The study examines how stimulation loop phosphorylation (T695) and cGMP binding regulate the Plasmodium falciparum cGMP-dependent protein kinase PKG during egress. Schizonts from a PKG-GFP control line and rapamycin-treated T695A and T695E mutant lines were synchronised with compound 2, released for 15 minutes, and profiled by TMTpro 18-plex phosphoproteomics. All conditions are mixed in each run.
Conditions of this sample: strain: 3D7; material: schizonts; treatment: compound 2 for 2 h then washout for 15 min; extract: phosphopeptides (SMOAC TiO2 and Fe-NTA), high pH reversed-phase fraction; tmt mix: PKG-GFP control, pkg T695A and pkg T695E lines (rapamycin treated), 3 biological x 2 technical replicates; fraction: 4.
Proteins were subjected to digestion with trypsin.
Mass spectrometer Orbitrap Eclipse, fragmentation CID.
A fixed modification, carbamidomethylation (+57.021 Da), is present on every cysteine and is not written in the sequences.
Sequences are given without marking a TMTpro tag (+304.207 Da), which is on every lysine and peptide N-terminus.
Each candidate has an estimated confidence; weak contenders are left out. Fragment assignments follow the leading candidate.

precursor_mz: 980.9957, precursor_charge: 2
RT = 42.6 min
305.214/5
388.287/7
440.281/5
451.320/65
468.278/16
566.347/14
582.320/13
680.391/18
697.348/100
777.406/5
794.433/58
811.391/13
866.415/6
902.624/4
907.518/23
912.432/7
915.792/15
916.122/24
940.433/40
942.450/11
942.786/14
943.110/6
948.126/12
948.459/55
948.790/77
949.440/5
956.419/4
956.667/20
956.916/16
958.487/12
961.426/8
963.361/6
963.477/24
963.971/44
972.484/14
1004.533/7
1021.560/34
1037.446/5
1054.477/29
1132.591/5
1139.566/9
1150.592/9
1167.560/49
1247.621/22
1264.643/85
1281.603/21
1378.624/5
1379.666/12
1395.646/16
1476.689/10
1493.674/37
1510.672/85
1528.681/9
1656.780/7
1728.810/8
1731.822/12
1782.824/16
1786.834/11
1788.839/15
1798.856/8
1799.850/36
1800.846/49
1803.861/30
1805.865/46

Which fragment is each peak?
451.320 = y1+ | 566.347 = y2+ | 680.391 = y3+ | 794.433 = y4+ | 907.518 = y5+ | 1021.560 = y6+ | 1150.592 = y7+ | 1264.643 = y8+ | 1379.666 = y9+ | 468.278 = b1+ | 582.320 = b2+ | 697.348 = b3+ | 811.391 = b4+ | 940.433 = b5+ | 1054.477 = b6+ | 1167.560 = b7+ | 1281.603 = b8+ | 1395.646 = b9+ | 1510.672 = b10+ | 777.406 = y4-NH3+ | 1004.533 = y6-NH3+ | 1132.591 = y7-H2O+ | 1247.621 = y8-NH3+ | 1476.689 = y10-NH3+ | 1037.446 = b6-NH3+ | 1378.624 = b9-NH3+ | 440.281 = a1+ | 912.432 = a5+ | 1139.566 = a7+ | 972.484 = precursor-NH3++ | 305.214 = cleaved tag

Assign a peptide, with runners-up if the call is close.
{"YNDNENINNDK": 0.99}

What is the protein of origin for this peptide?
Repressor of RNA polymerase III transcription MAF1 (PF3D7_0416500, Q8I1S2), residues 164 to 174.